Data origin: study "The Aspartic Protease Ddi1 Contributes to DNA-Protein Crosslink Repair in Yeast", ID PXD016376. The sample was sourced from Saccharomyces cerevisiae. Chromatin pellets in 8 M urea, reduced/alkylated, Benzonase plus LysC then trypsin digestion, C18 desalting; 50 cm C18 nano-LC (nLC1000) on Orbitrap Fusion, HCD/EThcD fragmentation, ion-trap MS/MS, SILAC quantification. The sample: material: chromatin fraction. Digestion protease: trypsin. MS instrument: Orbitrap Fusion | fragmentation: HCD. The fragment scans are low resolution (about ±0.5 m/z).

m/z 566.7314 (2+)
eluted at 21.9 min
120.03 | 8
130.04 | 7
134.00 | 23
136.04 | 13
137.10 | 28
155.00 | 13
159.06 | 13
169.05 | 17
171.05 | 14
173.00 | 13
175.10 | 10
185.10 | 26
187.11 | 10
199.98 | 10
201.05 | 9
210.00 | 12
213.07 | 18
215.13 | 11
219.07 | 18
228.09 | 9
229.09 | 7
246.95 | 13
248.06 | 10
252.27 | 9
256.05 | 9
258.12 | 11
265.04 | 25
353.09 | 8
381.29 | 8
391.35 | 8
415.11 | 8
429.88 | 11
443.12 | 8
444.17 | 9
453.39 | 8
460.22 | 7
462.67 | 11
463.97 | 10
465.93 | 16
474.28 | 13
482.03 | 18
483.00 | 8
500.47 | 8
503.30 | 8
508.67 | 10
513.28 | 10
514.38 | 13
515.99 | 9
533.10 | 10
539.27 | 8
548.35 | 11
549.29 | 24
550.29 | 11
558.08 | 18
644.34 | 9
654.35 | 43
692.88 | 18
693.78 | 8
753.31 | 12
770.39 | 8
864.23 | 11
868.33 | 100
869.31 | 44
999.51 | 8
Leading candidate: K[+8.0142]DTEGDVDMD
Conf.: 0.99
Modifications: a heavy SILAC label on K1; Chemical formula: C37[13C]6H69N9[15N]2O22S; Precursor error: +0.1 ppm; Share of listed intensity explained: 29%; Backbone bonds with an ion: 6 of 9; Protein match: Heat shock protein homolog SSE1 (SSE1, P32589); Position in protein: 684-693; Organism: Saccharomyces cerevisiae; Neutral mass: 1131.448 Da
Interpreted peaks: y1 at 134.00, y2 at 265.04, b3 at 353.09, b5 at 539.27, b6 at 654.35, b7 at 753.31, b8 at 868.33, b8 iso1 at 869.31, b9 at 999.51